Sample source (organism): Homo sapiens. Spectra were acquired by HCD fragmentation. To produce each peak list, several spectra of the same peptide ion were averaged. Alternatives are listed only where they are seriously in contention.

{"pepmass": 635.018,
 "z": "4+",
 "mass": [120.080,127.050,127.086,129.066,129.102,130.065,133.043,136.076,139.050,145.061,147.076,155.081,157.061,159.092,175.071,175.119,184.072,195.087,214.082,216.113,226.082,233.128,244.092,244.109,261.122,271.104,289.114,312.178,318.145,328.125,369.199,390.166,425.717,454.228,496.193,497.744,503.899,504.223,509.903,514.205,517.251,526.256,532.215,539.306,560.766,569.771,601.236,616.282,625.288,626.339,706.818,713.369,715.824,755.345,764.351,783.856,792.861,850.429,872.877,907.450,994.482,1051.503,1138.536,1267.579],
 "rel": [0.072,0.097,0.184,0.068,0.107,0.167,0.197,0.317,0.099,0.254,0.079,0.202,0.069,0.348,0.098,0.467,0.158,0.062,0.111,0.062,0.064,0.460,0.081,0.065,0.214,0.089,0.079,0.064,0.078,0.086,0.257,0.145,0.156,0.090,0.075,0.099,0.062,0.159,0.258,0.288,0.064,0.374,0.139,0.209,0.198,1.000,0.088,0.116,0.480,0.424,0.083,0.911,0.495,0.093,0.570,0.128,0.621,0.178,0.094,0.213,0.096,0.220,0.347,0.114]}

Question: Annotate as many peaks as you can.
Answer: {"175.119": "y_1+ +R", "312.178": "y_2+ +H", "369.199": "y_3+ +G", "539.306": "y_5+ +GL", "626.339": "y_6+ +S", "713.369": "y_7+ +S", "850.429": "y_8+ +H", "425.717": "y_8++", "907.450": "y_9+ +G", "454.228": "y_9++", "994.482": "y_10+ +S", "497.744": "y_10++", "1051.503": "y_11+ +G", "526.256": "y_11++", "1138.536": "y_12+ +S", "569.771": "y_12++", "1267.579": "y_13+ +E", "715.824": "y_14++ +Y", "764.351": "y_15++ +P", "509.903": "y_15+++", "792.861": "y_16++ +G", "872.877": "y_17++ +C[Carbamidomethyl]", "145.061": "b_2+ +GS", "289.114": "b_4+ +GS", "532.215": "b_6+ +GW", "517.251": "y_11-H2O++", "560.766": "y_12-H2O++", "625.288": "y_13-H2O++", "706.818": "y_14-H2O++", "755.345": "y_15-H2O++", "783.856": "y_16-H2O++", "127.050": "b_2-H2O+", "184.072": "b_3-H2O+", "271.104": "b_4-H2O+", "328.125": "b_5-H2O+", "514.205": "b_6-H2O+", "601.236": "b_7-H2O+", "261.122": "a_4+", "504.223": "a_6+", "127.086": "int. GP-CO", "147.076": "int. SS-CO", "155.081": "int. GP", "157.061": "int. SS-H2O", "175.071": "int. SS", "195.087": "int. GH", "216.113": "int. GW-CO", "244.109": "int. GW", "318.145": "int. GPY", "390.166": "int. PYE", "133.043": "Imm-C(cam)", "136.076": "Imm-Y", "159.092": "Imm-W"}

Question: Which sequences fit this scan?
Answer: GSGSGWSSSC[Carbamidomethyl]GPYESGSGHSSGLGHR
Probability: 99%